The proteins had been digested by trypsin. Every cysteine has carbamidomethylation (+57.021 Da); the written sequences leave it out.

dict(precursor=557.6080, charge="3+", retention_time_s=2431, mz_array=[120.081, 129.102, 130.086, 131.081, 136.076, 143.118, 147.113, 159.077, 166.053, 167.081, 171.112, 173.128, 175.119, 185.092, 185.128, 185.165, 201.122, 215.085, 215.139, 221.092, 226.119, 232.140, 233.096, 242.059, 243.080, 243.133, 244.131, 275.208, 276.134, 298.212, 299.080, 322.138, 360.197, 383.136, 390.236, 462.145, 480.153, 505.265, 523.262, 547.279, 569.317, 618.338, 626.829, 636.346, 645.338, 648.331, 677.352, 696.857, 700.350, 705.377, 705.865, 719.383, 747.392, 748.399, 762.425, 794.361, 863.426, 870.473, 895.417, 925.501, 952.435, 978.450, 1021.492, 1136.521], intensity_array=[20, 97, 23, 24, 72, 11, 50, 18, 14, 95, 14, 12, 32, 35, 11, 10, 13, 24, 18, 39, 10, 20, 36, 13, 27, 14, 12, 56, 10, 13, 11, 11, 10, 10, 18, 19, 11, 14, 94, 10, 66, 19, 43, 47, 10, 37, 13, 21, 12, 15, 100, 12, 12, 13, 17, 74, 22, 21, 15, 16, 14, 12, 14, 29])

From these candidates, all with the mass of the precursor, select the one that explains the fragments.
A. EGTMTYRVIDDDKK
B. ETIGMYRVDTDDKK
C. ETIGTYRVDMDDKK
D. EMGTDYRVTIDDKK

Candidate D.

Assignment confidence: high, 99%
Fragment ions: 129.102 (y(1)-18), 130.086 (y(1)-17), 136.076 (immonium Y), 147.113 (y(1)), 233.096 (a(2)), 243.080 (b(2)-18), 244.131 (y(4)-18^2), 275.208 (y(2)), 360.197 (y(6)^2), 390.236 (y(3)), 505.265 (y(4)), 569.317 (y(9)^2), 618.338 (y(5)), 626.829 (y(10)^2), 677.352 (y(11)^2), 696.857 (y(12)-18^2), 705.865 (y(12)^2), 719.383 (y(6)), 952.435 (b(8))